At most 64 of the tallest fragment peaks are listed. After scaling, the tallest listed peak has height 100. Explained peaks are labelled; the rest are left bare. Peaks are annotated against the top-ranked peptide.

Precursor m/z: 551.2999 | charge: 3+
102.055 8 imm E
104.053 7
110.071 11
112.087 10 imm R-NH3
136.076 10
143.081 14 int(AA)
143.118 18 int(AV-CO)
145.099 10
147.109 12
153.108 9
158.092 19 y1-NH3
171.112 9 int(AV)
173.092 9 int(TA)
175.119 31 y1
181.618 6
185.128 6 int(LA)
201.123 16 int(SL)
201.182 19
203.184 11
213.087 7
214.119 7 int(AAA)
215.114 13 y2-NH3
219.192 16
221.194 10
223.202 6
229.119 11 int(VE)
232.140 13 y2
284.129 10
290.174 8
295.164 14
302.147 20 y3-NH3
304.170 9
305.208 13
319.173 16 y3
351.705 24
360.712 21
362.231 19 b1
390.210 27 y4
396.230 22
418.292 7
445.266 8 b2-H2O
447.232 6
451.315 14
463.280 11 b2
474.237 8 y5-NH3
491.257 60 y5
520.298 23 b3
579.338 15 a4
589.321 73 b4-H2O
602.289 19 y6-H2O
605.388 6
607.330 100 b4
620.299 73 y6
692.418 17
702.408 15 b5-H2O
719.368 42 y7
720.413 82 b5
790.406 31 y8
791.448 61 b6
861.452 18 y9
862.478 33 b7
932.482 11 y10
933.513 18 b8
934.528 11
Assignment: [iTRAQ8plex]-GTGSLAAAVETASGR
Assignment confidence: almost certain, 99%
Modified residues: an iTRAQ 8-plex tag on the N-terminus; Calculated monoisotopic mass: 1650.8844 Da; Neutral mass: 1650.878 Da; Specificity: one end was not made by the enzyme; Residues the ladder does not order: none

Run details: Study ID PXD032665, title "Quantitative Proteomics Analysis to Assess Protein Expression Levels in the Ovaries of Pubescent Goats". Origin (species): Capra hircus. The sample: strain: Anhui white goat; material: ovary; itraq mix: prepubertal and pubertal ovaries. Proteolysis was carried out with trypsin. Acquisition was done on Q Exactive HF.